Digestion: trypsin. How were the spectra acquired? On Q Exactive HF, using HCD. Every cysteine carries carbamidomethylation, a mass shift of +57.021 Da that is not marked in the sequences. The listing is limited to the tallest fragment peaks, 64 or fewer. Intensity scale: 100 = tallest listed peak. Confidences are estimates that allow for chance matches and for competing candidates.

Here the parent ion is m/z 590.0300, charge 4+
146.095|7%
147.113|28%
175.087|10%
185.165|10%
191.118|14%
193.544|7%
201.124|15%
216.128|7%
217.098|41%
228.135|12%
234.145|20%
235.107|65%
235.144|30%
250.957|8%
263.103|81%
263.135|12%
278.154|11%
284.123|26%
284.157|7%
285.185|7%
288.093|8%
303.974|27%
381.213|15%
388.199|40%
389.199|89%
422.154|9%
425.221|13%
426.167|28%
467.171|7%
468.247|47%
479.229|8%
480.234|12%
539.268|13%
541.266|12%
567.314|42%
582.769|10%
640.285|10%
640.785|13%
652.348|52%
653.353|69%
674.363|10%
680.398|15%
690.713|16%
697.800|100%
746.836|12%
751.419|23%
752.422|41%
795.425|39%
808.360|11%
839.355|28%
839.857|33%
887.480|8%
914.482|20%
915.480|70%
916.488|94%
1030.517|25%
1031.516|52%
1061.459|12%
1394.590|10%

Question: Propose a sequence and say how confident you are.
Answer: FWAHEHWGLDDPADLVSFSK (prob. 99%)

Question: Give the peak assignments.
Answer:
y1: 147.113
y2: 234.145
int(DPA): 284.123
y5^2: 284.157
y3: 381.213
y8-NH3^2: 425.221
y4: 468.247
y5: 567.314
b9^2: 582.769
b10^2: 640.285
b10^2 13C: 640.785
y6: 680.398
b11^2: 697.800
y7: 795.425
b6: 808.360
b14^2: 839.355
b14^2 13C: 839.857
b11: 1394.590
Probable co-eluting peptide: FDYVLNFMK/2 at m/z 588.79, with b2 263.103, y2 278.154, b3 426.167, y4 539.268, y5 652.348, y6 751.419, y7 914.482